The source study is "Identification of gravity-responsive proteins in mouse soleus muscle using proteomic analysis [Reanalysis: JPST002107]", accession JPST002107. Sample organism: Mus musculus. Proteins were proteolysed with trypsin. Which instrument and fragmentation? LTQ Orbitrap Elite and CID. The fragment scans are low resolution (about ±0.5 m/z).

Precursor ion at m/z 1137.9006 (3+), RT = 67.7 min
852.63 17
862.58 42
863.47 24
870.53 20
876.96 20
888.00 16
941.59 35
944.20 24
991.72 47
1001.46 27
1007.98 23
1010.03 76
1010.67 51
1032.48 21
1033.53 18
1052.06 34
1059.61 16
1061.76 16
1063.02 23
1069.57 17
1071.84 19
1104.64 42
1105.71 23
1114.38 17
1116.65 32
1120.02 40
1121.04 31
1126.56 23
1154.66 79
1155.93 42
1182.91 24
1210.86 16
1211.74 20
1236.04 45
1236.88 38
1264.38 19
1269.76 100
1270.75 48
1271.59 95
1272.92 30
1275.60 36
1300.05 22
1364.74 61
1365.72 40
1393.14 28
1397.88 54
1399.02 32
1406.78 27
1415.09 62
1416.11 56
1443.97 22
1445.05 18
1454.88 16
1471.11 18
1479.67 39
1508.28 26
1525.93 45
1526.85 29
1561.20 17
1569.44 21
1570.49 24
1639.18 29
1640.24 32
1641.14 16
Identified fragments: 862.58 is y8; 991.72 is y9 +E; 1269.76 is y11 +DY; 1397.88 is y12 +K; 1525.93 is y13 +Q; 876.96 is y15(2+) +LL; 1061.76 is y18(2+) +EQI; 1443.97 is y24(2+); 1508.28 is y25(2+) +E; 1104.64 is b10; 944.20 is b16(2+); 1275.60 is b21(2+); 1454.88 is b25(2+); 1154.66 is y10 or y19(2+); 863.47 is y8+i; 1105.71 is b10+i; 1270.75 is y11+i; 1399.02 is y12+i; 1526.85 is y13+i
Best match: ASTHETWAYGK(cm)EQILLQKDYESASLTEVR - 0.70